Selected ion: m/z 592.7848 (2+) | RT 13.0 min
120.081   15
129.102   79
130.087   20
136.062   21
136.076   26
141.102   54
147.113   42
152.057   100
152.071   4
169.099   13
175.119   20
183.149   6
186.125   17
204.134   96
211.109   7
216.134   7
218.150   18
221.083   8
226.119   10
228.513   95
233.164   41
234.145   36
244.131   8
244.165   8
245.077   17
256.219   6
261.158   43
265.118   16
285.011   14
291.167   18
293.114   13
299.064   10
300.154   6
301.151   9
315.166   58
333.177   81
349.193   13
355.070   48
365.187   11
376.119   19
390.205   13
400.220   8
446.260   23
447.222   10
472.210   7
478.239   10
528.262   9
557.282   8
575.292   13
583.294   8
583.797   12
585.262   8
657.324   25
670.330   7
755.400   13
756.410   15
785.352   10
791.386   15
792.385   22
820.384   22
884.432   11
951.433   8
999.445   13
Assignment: K[Carbamidomethyl]DVDAAYMSK, probability 85% or [Carbamidomethyl]-KDVDAAYMSK, probability 5%
The doubt is over which residue is modified.
Chemical formula: C50H81N13O18S; Calculated monoisotopic mass: 1183.5543 Da; Matched intensity: 25%; Bond coverage: 8 of 9; Measured neutral mass: 1183.555 Da; Order not shown by the fragments: none
Peak identities (first sequence):
- 129.102: y1-H2O
- 130.087: y1-NH3
- 136.076: Imm-Y
- 147.113: y1
- 216.134: y2-H2O
- 234.145: y2
- 301.151: b2
- 365.187: y3
- 400.220: b3
- 657.324: b6
- 670.330: y6
- 785.352: y7
- 792.385: a7
- 820.384: b7
- 884.432: y8
- 951.433: b8
- 999.445: y9

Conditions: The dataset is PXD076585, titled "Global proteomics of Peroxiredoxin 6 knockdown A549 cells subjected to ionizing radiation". In terms of species, the sample is from Homo sapiens. Cleavage enzyme: trypsin. Run on Orbitrap Exploris 480, fragmented with HCD.